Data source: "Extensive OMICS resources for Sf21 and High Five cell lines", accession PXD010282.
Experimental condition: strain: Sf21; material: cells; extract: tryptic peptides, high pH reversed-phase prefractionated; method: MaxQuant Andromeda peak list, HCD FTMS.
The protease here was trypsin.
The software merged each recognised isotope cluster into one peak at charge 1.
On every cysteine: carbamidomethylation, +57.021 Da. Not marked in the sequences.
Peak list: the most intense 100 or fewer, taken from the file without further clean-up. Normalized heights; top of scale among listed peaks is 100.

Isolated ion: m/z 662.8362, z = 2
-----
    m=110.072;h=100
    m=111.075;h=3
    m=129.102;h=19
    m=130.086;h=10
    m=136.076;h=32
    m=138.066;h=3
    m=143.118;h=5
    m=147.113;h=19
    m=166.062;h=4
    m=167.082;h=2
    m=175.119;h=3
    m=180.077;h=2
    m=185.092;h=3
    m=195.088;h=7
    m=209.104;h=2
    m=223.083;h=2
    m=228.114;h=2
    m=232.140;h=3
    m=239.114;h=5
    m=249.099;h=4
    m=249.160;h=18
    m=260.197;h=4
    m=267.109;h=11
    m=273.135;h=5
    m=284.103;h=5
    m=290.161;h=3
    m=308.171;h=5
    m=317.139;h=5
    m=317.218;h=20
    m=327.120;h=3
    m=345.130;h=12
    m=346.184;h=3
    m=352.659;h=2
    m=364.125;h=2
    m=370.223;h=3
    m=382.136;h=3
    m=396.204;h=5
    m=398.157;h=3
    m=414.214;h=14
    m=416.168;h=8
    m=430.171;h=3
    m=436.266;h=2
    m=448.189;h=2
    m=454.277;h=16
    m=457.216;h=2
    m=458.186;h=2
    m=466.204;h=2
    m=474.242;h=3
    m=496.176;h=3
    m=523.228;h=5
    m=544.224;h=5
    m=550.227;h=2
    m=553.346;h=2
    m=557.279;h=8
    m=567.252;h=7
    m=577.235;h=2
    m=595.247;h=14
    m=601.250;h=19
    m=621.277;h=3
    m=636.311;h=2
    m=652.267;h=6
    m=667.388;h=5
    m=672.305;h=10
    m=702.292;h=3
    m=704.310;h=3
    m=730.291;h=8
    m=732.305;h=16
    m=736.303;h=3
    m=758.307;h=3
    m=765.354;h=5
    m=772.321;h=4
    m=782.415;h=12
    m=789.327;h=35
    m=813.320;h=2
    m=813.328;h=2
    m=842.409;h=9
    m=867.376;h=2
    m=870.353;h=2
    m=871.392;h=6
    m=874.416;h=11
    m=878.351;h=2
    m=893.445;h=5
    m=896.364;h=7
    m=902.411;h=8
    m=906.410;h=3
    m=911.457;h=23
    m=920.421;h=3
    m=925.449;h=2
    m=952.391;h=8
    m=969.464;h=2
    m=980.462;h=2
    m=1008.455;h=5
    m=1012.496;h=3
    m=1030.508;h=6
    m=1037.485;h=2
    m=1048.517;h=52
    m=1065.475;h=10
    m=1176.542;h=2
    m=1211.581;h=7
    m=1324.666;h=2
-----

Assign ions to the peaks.
imm(H) at 110.072, y9 at 1048.517, imm(Y) at 136.076, y8 at 911.457, y3 at 317.218, y1 at 147.113, y1-H2O at 129.102, a2 at 249.160, y4 at 454.277, b3 at 414.214, y7 at 782.415, internal-HE at 267.109, y1-NH3 at 130.086, b9 at 1065.475, y10 at 1211.581, internal-HG at 195.088, y9-H2O at 1030.508, b7 at 871.392, y6 at 667.388, b3-H2O at 396.204, b8 at 1008.455, internal-HE-CO at 239.114, internal-HGI at 308.171, y8-H2O at 893.445, y2 at 260.197, b6 at 772.321, internal-HE-H2O at 249.099, internal-HEDN at 496.176, internal-HED at 382.136, imm(H) M+1 at 111.075, internal-YHE at 430.171, a8 at 980.462, a9 at 1037.485, internal-DNVH at 466.204, y4-H2O at 436.266, prec at 1324.666, y5 at 553.346, internal-EDNV at 458.186, internal-HED-H2O at 364.125

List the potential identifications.
1) IYHEDNVHGIK	confident, 99%

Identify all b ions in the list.
b3, b6, b7, b8 and b9.